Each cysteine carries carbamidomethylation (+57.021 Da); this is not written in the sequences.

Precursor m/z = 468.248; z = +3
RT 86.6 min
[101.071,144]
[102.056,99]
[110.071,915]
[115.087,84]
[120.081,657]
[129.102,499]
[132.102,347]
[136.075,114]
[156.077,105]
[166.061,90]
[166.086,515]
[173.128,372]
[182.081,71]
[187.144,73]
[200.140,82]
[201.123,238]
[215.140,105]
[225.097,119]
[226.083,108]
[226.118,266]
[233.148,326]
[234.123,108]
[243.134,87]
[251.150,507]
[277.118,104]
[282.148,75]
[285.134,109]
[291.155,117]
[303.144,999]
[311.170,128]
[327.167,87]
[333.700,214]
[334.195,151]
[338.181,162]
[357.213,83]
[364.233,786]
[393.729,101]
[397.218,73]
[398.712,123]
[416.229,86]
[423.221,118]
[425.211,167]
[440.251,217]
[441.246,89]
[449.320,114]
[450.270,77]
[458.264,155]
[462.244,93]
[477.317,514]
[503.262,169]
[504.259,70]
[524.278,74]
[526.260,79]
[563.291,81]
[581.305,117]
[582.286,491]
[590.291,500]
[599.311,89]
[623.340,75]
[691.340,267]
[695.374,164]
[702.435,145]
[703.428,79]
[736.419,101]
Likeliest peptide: QNIKDITSSIHF
Chance of being right: 99%
Modified residues: none
Elemental formula: C62H99N17O20
Intensity explained: 56%
Cleavages seen: 8 of 11
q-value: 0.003
Protein: Septin-9 (SEPTIN9, Q9UHD8)
Cleavage: one end was not made by the enzyme
Residues whose order the peaks leave open: Q1-I3, K4-D5
Fragment assignments:
[101.071,144] = a1
[102.056,99] = unassigned
[110.071,915] = imm(H)
[115.087,84] = unassigned
[120.081,657] = imm(F)
[129.102,499] = unassigned
[132.102,347] = unassigned
[136.075,114] = unassigned
[156.077,105] = unassigned
[166.061,90] = unassigned
[166.086,515] = y1
[173.128,372] = SI-CO internal
[182.081,71] = unassigned
[187.144,73] = IT-CO internal
[200.140,82] = unassigned
[201.123,238] = SI internal
[215.140,105] = IT internal
[225.097,119] = b2-H2O
[226.083,108] = b2-NH3
[226.118,266] = unassigned
[233.148,326] = unassigned
[234.123,108] = unassigned
[243.134,87] = unassigned
[251.150,507] = IH internal
[277.118,104] = unassigned
[282.148,75] = unassigned
[285.134,109] = y2-H2O
[291.155,117] = b5-H2O++
[303.144,999] = y2
[311.170,128] = unassigned
[327.167,87] = unassigned
[333.700,214] = unassigned
[334.195,151] = unassigned
[338.181,162] = b3-H2O
[357.213,83] = IKD internal
[364.233,786] = unassigned
[393.729,101] = unassigned
[397.218,73] = unassigned
[398.712,123] = b7-NH3++
[416.229,86] = y3
[423.221,118] = unassigned
[425.211,167] = SSIH internal
[440.251,217] = unassigned
[441.246,89] = unassigned
[449.320,114] = unassigned
[450.270,77] = unassigned
[458.264,155] = unassigned
[462.244,93] = precursor-H2O+++
[477.317,514] = unassigned
[503.262,169] = y4
[504.259,70] = unassigned
[524.278,74] = y9++
[526.260,79] = unassigned
[563.291,81] = unassigned
[581.305,117] = b5-H2O
[582.286,491] = b5-NH3
[590.291,500] = y5
[599.311,89] = b5
[623.340,75] = unassigned
[691.340,267] = y6
[695.374,164] = b6-NH3
[702.435,145] = unassigned
[703.428,79] = unassigned
[736.419,101] = unassigned

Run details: Sample: Homo sapiens. Sample conditions: material: prefrontal cortex, sarkosyl-insoluble filament extract; clinical group: FTLD-TDP type C; extract: sarkosyl-insoluble, chymotrypsin digest; fraction: 1. Digested with chymotrypsin. Recorded with HCD fragmentation (instrument: Q Exactive Plus).